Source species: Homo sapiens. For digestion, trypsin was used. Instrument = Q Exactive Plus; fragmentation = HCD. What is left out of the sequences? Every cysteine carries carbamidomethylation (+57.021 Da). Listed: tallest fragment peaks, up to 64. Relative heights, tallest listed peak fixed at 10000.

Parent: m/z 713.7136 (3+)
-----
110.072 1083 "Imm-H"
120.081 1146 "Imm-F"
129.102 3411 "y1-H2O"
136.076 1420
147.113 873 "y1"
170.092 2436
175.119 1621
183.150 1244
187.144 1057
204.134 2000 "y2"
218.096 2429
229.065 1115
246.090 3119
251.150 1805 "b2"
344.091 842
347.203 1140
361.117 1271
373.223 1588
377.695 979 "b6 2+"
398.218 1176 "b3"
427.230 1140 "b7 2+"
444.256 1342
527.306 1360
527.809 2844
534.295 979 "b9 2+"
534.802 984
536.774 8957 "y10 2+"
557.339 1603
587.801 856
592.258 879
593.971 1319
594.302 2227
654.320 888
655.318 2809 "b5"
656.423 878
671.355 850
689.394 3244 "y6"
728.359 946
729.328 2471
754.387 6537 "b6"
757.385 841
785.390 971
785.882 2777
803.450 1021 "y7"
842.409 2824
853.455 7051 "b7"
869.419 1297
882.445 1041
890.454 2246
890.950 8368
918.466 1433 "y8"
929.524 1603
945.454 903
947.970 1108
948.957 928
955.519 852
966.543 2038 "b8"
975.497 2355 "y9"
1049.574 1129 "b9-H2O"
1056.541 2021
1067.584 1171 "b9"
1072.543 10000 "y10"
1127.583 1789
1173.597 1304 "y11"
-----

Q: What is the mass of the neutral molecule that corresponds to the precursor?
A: 2138.119 Da = 3 × (m/z − 1.00728).

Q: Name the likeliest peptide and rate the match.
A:
1. LHFQEVVLTPGDNPQFLGK (high, 99%)

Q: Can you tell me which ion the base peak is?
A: It is y10 at m/z 1072.543: the last 10 residues (PGDNPQFLGK), charge 1+.

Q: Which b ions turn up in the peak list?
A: b2, b3, b5, b6, b7, b8 and b9.

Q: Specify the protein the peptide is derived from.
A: TATA box-binding protein-associated factor RNA polymerase I subunit C (TAF1C, Q15572), residues 240 to 258.

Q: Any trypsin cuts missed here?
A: Missed cleavages: none.